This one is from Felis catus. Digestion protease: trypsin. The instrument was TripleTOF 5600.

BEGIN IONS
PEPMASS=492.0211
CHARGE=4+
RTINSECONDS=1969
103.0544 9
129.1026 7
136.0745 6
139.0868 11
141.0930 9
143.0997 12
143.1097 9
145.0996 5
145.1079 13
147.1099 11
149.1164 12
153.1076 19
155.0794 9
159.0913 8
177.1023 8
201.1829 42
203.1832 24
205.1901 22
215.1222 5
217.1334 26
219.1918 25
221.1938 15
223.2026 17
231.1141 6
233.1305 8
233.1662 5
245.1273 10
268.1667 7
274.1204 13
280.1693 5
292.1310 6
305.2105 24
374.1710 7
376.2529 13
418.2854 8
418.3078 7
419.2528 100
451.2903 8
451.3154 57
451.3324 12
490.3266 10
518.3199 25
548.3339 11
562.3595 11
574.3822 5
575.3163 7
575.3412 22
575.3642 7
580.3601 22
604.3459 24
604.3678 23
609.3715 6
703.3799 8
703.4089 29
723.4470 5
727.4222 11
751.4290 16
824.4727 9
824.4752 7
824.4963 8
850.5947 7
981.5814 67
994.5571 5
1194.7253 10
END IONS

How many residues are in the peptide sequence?
12 residues long.

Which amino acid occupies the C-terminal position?
Lysine [K].

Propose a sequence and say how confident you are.
[+304.2054]-NVGQFSGFPFEK[+304.2054] 0.99

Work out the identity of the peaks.
305.2105: cleaved tag
374.1710: int(PFE)
419.2528: b(1)
451.3154: y(1)
490.3266: a(2)
518.3199: b(2)
575.3412: b(3)
580.3601: y(2)
727.4222: y(3)
824.4752: y(4)

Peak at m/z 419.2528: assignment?
Ion b(1) is the peak at m/z 419.2528: the first residue (N), charge 1+.

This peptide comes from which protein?
DEK-C domain-containing protein (DEK, A0ABI7Z891), residues 128 to 139.